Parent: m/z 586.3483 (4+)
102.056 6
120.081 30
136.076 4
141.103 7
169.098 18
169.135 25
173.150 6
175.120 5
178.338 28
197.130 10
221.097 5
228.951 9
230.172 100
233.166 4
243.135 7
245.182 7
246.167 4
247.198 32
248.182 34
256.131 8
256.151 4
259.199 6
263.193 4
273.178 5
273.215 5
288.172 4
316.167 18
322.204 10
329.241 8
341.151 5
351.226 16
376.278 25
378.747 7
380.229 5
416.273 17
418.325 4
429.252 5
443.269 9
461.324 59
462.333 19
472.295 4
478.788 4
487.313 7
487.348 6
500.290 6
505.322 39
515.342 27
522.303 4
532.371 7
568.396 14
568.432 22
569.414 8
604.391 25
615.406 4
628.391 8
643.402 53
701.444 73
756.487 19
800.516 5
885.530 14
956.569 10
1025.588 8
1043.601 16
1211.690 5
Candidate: [+229.1629]-VSVQLEASPAFLAVPVEK[+229.1629] (99%)
PTMs: a TMT 6/10/11-plex tag on the N-terminus and a TMT 6/10/11-plex tag on K18
Molecular formula: C103[13C]8H182N22[15N]2O30
Monoisotopic mass: 2341.3663 Da
Explained intensity: 64%
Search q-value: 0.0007
Precursor neutral mass: 2341.364 Da
Assignments:
102.056,Imm-E
120.081,Imm-F
141.103,internal-PA-CO
169.098,internal-PA
169.135,internal-VP-CO
197.130,internal-VP
230.172,intact tag
243.135,internal-LE
256.131,internal-ASP
316.167,internal-PAF
329.241,b(1)
351.226,y(4)^2
376.278,y(1)
416.273,b(2)
429.252,internal-PAFL
487.313,y(2)-H2O
487.348,a(3)
500.290,internal-PAFLA
505.322,y(2)
515.342,b(3)
604.391,y(3)
615.406,a(4)
643.402,b(4)
701.444,y(4)
756.487,b(5)
800.516,y(5)
885.530,b(6)
956.569,b(7)
1025.588,b(8)-H2O
1043.601,b(8)
1211.690,b(10)

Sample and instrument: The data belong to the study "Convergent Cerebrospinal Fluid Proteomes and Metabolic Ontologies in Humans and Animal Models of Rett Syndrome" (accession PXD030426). Organisms in this study: Homo sapiens and Rattus norvegicus. The proteins underwent trypsin digestion. Data were collected with HCD fragmentation on Orbitrap Fusion Lumos.